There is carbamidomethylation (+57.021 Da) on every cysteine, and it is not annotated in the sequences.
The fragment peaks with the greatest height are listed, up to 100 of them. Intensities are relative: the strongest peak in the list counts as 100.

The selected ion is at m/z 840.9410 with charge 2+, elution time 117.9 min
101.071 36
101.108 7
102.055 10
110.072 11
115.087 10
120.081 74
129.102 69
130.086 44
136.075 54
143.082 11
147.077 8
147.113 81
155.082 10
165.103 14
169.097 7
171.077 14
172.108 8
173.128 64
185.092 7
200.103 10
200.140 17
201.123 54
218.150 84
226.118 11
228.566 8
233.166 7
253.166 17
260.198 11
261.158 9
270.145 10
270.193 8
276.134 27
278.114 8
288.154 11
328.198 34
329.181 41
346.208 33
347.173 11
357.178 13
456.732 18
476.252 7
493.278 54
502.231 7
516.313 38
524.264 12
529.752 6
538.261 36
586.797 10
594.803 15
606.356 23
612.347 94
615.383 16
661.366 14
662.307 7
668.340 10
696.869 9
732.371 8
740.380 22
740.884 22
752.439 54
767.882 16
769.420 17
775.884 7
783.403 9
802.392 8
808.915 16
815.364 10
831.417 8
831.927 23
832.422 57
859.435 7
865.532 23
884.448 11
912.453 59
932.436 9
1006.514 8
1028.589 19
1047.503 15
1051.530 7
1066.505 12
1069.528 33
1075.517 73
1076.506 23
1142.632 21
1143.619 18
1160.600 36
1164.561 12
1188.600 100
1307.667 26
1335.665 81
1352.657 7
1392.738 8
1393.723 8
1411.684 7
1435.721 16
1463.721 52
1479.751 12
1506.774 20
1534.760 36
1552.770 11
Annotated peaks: 1188.600 = b10, 612.347 = b5, 218.150 = y2, 1335.665 = b11, 147.113 = y1, 120.081 = imm. F, 1075.517 = b9, 129.102 = y1-H2O, 912.453 = b8, 832.422 = p-NH3^2, 136.075 = imm. Y, 493.278 = y4, 201.123 = y2-NH3, 1463.721 = b12, 130.086 = y1-NH3, 329.181 = y3-NH3, 1534.760 = b13, 101.071 = imm. Q, 538.261 = b9^2, 1160.600 = a10, 328.198 = y3-H2O, 1069.528 = y9, 346.208 = y3, 276.134 = internal-FQ, 1307.667 = a11, 831.927 = p-H2O^2, 606.356 = y5, 1506.774 = a13, 456.732 = b8^2, 769.420 = y6, 253.166 = b2-NH3, 200.140 = y2-H2O, 767.882 = b13^2, 594.803 = b10^2, 347.173 = internal-FQA, 200.103 = internal-QA, 668.340 = b11^2, 102.055 = imm. E, 261.158 = internal-LF, 783.403 = b7, 270.193 = b2, 732.371 = b12^2, 172.108 = internal-QA-CO, 101.108 = imm. K, 476.252 = y4-NH3, 775.884 = y13-NH3^2, 233.166 = internal-LF-CO, 1411.684 = y12, 1051.530 = y9-H2O, 529.752 = b9-NH3^2
Likeliest peptide: LRLNDGNEYLFQAK
Est. probability: 99%
PTMs: none
Formula: C75H117N21O23
Mass error: +2.6 ppm
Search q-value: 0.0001
Protein's organism: Homo sapiens
Precursor neutral mass: 1679.867 Da
Residues the ladder does not order: L1-R2, L3-D5, G6-N7

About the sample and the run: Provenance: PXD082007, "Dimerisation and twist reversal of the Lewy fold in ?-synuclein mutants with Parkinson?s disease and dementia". Taxon: Homo sapiens. Conditions of this sample: material: brain; extract: sarkosyl-insoluble fraction; method: label-free LC-MS/MS, Q Exactive Plus. Proteins were subjected to digestion with trypsin. Spectra were acquired by HCD fragmentation.